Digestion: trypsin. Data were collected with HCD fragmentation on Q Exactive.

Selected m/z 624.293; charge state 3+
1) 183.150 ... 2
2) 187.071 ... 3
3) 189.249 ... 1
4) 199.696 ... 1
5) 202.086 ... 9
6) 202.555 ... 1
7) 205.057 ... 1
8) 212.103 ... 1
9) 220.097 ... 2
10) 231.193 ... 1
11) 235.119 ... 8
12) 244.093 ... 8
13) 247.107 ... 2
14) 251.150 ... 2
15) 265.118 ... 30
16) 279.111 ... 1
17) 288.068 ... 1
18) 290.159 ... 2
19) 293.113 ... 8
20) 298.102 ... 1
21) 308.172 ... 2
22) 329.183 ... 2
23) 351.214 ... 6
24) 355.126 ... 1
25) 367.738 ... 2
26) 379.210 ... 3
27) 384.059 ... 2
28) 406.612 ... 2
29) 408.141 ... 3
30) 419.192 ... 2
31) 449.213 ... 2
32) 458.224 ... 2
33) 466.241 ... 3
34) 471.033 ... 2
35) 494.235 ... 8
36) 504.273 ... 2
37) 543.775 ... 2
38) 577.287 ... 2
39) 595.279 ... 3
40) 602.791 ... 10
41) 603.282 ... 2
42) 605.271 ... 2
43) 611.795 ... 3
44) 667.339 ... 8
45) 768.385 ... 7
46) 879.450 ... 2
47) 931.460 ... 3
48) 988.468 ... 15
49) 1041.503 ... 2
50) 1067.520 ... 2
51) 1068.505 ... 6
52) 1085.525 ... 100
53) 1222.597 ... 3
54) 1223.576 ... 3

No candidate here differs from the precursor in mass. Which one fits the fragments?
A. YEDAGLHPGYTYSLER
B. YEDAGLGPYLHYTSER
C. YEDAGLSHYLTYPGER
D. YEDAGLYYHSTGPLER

Answer: A

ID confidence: firm
Assigned peaks: 187.071 -> int(DA); 235.119 -> int(HP); 244.093 -> int(DAG); 251.150 -> int(LH); 265.118 -> a2; 293.113 -> b2; 308.172 -> int(GLH); 379.210 -> int(AGLH); 408.141 -> b3; 419.192 -> int(PGYT); 504.273 -> y4; 602.791 -> y10-H2O++; 603.282 -> y10-NH3++; 611.795 -> y10++; 667.339 -> y5; 768.385 -> y6; 931.460 -> y7; 988.468 -> y8; 1067.520 -> y9-H2O; 1068.505 -> y9-NH3; 1085.525 -> y9; 1222.597 -> y10